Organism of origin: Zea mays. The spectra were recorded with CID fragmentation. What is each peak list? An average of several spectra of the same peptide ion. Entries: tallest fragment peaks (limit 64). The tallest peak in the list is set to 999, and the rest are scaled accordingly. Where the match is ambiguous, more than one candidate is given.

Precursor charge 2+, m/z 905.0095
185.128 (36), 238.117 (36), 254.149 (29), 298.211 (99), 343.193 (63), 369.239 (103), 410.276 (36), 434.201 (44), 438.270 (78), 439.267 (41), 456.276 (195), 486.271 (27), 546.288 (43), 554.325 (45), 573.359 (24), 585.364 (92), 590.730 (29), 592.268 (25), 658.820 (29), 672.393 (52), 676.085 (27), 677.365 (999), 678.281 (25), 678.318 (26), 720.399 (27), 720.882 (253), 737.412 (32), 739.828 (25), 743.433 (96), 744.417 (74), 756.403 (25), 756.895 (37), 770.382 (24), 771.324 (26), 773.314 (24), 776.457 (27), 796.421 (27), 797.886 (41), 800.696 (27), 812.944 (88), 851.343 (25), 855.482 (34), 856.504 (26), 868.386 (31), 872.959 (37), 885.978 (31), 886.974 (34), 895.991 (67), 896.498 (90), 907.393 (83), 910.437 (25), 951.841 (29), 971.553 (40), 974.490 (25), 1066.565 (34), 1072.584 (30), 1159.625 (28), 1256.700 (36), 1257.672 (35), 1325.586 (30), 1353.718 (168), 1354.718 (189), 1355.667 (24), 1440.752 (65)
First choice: LALASPPSTDLASPLLSR (prob. 99%)
Share of listed intensity explained: 72%
Fragment matches:
185.128 36 b2
238.117 36 ?
254.149 29 ?
298.211 99 b3
343.193 63 int(ALAS)
369.239 103 b4
410.276 36 ?
434.201 44 ?
438.270 78 b5-18
439.267 41 b5-18 iso1
456.276 195 b5
486.271 27 y9^2
546.288 43 ?
554.325 45 ?
573.359 24 ?
585.364 92 y5
590.730 29 ?
592.268 25 ?
658.820 29 ?
672.393 52 y6
676.085 27 ?
677.365 999 y13^2
678.281 25 ?
678.318 26 ?
720.399 27 ?
720.882 253 y14^2
737.412 32 b8
739.828 25 ?
743.433 96 y7
744.417 74 ?
756.403 25 y15^2
756.895 37 y15^2 iso1
770.382 24 ?
771.324 26 ?
773.314 24 ?
776.457 27 ?
796.421 27 ?
797.886 41 ?
800.696 27 ?
812.944 88 y16^2
851.343 25 ?
855.482 34 ?
856.504 26 y8
868.386 31 ?
872.959 37 ?
885.978 31 ?
886.974 34 ?
895.991 67 parent-18^2
896.498 90 parent-17^2
907.393 83 ?
910.437 25 ?
951.841 29 ?
971.553 40 y9
974.490 25 ?
1066.565 34 b11
1072.584 30 y10
1159.625 28 y11
1256.700 36 y12
1257.672 35 ?
1325.586 30 ?
1353.718 168 y13
1354.718 189 y13 iso1
1355.667 24 ?
1440.752 65 y14